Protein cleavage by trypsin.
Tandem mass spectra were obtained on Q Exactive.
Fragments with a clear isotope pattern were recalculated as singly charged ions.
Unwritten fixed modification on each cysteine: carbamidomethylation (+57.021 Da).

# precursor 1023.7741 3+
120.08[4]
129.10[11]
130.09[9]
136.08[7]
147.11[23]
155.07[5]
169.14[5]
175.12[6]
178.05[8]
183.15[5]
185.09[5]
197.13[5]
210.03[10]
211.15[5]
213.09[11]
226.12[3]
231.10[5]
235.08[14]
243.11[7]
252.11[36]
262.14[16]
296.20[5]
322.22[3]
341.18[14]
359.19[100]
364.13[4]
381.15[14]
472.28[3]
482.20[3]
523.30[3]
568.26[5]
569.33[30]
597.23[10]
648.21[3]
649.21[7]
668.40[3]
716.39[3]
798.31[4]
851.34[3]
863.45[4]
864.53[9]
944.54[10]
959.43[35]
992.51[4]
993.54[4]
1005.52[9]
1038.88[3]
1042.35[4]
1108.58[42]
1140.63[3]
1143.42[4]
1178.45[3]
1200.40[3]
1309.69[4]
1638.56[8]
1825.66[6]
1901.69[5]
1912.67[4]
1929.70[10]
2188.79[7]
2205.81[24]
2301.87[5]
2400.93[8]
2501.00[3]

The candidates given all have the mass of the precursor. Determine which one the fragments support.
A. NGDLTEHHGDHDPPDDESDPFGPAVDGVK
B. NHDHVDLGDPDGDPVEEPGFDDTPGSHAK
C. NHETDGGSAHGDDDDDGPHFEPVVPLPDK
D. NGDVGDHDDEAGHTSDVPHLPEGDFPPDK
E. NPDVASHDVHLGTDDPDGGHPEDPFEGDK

Answer: C

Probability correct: 99%
Peak assignments: 120.08 is F immonium | 129.10 is y1-H2O | 130.09 is y1-NH3 | 147.11 is y1 | 169.14 is internal PV-CO | 183.15 is internal PL-CO | 185.09 is internal PD-CO | 197.13 is internal PV | 211.15 is internal PL | 213.09 is internal PD | 231.10 is internal ET | 235.08 is b2-NH3 | 252.11 is b2 | 262.14 is y2 | 296.20 is internal PVV | 341.18 is y3-H2O | 359.19 is y3 | 364.13 is b3-NH3 | 381.15 is b3 | 472.28 is y4 | 482.20 is b4 | 569.33 is y5 | 597.23 is b5 | 668.40 is y6 | 716.39 is y13++ | 798.31 is b8 | 851.34 is b9-H2O | 864.53 is y8 | 1038.88 is b20++ | 1140.63 is y10 | 1143.42 is b22-NH3++ | 1178.45 is b12 | 1638.56 is b16 | 1901.69 is a19 | 1912.67 is b19-NH3 | 1929.70 is b19 | 2188.79 is b21-NH3 | 2205.81 is b21 | 2501.00 is b24